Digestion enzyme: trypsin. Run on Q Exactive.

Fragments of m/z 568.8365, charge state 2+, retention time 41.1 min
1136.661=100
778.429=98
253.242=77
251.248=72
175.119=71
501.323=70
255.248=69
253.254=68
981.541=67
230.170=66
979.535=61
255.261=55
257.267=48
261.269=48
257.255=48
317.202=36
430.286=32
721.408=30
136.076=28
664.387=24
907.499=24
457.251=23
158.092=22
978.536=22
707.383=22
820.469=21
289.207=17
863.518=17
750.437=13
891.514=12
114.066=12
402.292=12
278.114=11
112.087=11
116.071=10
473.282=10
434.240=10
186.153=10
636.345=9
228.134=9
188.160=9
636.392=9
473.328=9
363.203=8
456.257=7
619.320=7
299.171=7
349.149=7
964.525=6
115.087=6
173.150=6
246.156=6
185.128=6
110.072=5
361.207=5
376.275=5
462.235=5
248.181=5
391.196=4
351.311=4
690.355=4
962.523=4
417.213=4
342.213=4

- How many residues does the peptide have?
  The peptide is 9 residues long.

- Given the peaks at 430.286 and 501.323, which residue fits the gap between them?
  Spacing 71.037 -> alanine (A), residue mass 71.037.

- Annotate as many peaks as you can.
  y1 175.12, y2 246.16, y5 473.28, y6 636.35, y7 707.38, y8 820.47, b1 317.20, b2 430.29, b3 501.32, b4 664.39, b5 721.41, b6 778.43, b7 891.51, y1-NH3 158.09, y3-NH3 342.21, y5-NH3 456.26, y6-NH3 619.32, y7-NH3 690.36, a1 289.21, a2 402.29, a3 473.33, a4 636.39, a6 750.44, a7 863.52, parent 1136.66, internal-GGL 228.13, internal-YGG 278.11, internal-GGLA 299.17, internal-AYGG 349.15, internal-YGGL 391.20, imm R-NH3 112.09, imm Y 136.08, intact tag 230.17

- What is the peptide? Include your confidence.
  1) (tmt)-SLAYGGLAR (prob. 99%)

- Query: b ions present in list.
  b1, b2, b3, b4, b5, b6 and b7.

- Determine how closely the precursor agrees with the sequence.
  Theory gives m/z 568.8349; the error is then +2.8 ppm.

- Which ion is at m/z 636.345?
  The peak at m/z 636.345 is assigned to y6, which represents the last 6 residues (YGGLAR), charge 1+.

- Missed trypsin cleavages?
  The peptide contains none.